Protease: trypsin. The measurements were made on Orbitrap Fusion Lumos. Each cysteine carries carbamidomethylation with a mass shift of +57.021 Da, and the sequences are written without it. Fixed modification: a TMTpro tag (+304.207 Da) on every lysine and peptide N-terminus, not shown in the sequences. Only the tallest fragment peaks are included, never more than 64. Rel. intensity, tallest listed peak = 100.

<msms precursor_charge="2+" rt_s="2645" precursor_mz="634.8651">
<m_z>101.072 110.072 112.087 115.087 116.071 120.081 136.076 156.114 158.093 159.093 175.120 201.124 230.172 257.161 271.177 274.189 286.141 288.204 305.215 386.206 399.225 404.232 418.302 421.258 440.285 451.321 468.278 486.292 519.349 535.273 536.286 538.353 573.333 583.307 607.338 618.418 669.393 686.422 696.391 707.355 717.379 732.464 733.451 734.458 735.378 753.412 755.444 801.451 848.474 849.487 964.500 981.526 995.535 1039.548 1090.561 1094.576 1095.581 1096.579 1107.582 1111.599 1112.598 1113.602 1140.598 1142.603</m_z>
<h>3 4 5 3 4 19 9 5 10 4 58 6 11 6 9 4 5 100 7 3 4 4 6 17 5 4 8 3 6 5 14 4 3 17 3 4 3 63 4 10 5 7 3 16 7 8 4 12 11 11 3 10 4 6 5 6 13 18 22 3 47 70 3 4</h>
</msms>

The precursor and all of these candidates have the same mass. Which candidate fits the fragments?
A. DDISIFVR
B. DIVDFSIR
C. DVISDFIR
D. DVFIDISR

A
b and y ions matched to peaks: 9 for A, 4 for B, 4 for C and 2 for D.

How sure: 0.99
Marked peaks:
| m/z | ion |
|---|---|
| 112.09 | immonium R-NH3 |
| 120.08 | immonium F |
| 158.09 | y(1)-NH3 |
| 175.12 | y(1) |
| 257.16 | y(2)-NH3 |
| 274.19 | y(2) |
| 305.22 | intact tag |
| 404.23 | y(3)-NH3 |
| 421.26 | y(3) |
| 535.27 | b(2) |
| 717.38 | b(4)-H2O |
| 734.46 | y(6) |
| 735.38 | b(4) |
| 848.47 | b(5) |
| 849.49 | y(7) |
| 995.54 | b(6) |